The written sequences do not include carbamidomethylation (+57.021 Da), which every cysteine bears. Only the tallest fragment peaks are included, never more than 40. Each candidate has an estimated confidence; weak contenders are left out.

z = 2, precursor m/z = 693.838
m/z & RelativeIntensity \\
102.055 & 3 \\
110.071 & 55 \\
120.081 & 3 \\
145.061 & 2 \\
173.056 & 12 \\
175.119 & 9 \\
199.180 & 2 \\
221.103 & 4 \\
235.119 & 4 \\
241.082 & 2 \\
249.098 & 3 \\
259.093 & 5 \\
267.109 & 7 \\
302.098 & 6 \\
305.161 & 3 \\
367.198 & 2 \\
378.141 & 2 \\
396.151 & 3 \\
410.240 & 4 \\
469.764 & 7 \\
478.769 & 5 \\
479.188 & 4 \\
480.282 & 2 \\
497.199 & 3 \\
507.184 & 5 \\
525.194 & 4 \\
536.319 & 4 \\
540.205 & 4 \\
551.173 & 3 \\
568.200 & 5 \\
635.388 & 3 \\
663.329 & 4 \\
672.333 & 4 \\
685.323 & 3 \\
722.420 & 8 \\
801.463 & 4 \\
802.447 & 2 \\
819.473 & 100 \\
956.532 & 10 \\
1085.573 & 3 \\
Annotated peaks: y1 = 175.12, y4 = 536.32, y5 = 635.39, y6 = 722.42, y7 = 819.47, y7(2+) = 410.24, y8 = 956.53, y8(2+) = 478.77, y9 = 1085.57, b1 = 173.06, b2 = 302.10, b4 = 568.20, y2-NH3 = 305.16, y7-H2O = 801.46, y7-NH3 = 802.45, y8-H2O(2+) = 469.76, a1 = 145.06, a4 = 540.21, parent-NH3(2+) = 685.32, int(HP) = 235.12, int(EE-H2O) = 241.08, int(EH-H2O) = 249.10, int(EE) = 259.09, int(EH) = 267.11, int(EEH-H2O) = 378.14, int(EEH) = 396.15, E immonium = 102.06, H immonium = 110.07, F immonium = 120.08
Leading candidate: [+43.0058]-EEEHPSVTLFR 99%
Modifications: carbamylation on the N-terminus; Molecular formula: C60H91N17O21; Explained intensity: 89%; Bond coverage: 8 of 10; Source protein: Aminoacylase-1 (ACY1, Q03154); Measured neutral mass: 1385.661 Da; Order not shown by the fragments: T8-F10

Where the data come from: Sample species: Homo sapiens. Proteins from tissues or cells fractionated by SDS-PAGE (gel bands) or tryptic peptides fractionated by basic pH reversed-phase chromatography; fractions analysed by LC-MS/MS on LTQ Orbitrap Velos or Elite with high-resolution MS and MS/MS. Frag. method: HCD.